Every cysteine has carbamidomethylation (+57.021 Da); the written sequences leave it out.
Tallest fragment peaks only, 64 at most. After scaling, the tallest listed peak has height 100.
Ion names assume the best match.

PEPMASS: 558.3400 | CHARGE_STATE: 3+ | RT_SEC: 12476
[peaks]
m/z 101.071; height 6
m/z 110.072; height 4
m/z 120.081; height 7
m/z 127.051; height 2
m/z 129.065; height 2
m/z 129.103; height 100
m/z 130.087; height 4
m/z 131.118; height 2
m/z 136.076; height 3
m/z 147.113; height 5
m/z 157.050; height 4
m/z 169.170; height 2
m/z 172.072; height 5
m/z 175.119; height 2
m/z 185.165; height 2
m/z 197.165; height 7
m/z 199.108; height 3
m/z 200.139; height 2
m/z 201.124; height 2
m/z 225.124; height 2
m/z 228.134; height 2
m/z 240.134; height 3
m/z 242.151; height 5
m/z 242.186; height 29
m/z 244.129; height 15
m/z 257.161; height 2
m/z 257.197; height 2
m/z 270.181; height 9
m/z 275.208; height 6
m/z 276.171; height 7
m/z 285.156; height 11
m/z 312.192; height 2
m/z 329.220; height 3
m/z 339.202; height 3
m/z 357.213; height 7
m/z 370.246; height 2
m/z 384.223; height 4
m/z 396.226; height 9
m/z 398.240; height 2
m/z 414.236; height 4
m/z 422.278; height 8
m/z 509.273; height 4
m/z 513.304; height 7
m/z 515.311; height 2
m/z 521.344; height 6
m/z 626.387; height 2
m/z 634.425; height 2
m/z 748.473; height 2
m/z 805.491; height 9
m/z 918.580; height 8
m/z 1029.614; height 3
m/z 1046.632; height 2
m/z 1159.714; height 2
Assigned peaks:
147.113 y1
275.208 y2
422.278 y3
521.344 y4
634.425 y5
748.473 y6
805.491 y7
918.580 y8
1046.632 y9
1159.714 y10
129.103 y1-H2O
130.087 y1-NH3
257.197 y2-H2O
1029.614 y9-NH3
515.311 y9-NH3²⁺
101.071 immonium Q
120.081 immonium F
ID: (+42.01)-VVSSVLQLGNIVFKK
Posterior probability: 99%
Modified residues: acetylation on the N-terminus
Theoretical neutral mass: 1671.9923 Da
Precursor error: +3.5 ppm
Intensity explained: 50%
Backbone bonds with an ion: 10 of 14
Protein match: Myosin-11 (MYH11, P35749)
Species: Homo sapiens

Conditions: Species sampled: Homo sapiens. The sample: material: peripheral blood mononuclear cells; treatment: untreated control; extract: cytoplasmic proteins; method: LC-MS/MS, Q Exactive. The protease here was trypsin. Ions fragmented via HCD.